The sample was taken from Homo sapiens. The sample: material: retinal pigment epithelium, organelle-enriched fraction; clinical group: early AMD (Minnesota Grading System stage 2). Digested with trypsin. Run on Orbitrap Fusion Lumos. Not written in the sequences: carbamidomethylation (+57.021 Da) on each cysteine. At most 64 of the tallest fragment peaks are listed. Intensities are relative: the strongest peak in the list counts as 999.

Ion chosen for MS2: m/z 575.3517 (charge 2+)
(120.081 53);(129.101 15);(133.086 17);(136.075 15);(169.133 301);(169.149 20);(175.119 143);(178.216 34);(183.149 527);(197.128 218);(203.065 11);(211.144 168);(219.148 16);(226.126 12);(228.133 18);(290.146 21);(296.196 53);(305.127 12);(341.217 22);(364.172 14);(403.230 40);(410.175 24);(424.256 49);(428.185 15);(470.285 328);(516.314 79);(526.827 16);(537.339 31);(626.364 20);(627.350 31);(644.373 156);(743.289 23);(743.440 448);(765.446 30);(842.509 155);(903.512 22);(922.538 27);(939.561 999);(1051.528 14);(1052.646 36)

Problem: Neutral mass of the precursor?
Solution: M = (m/z − 1.00728) × 2 = 1148.689 Da.

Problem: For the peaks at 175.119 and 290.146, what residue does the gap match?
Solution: A residue mass of 115.027, that of aspartate (D), matches the observed gap of 115.027.

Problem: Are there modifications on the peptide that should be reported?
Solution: The answer is no.

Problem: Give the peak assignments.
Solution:
175.119  y1
290.146  y2
403.230  y3
516.314  y4
644.373  y5
743.440  y6
842.509  y7
939.561  y8
470.285  y8²⁺
1052.646  y9
526.827  y9²⁺
211.144  b2
626.364  y5-H2O
627.350  y5-NH3
922.538  y8-NH3
183.149  a2
169.133  PV-CO internal
197.128  PV internal
228.133  VQ internal
296.196  PVV internal
341.217  VQL internal
424.256  PVVQ internal
537.339  PVVQL internal

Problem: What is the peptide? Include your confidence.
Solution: PLPVVQLLDR
How sure: 99%
Also possible: nothing close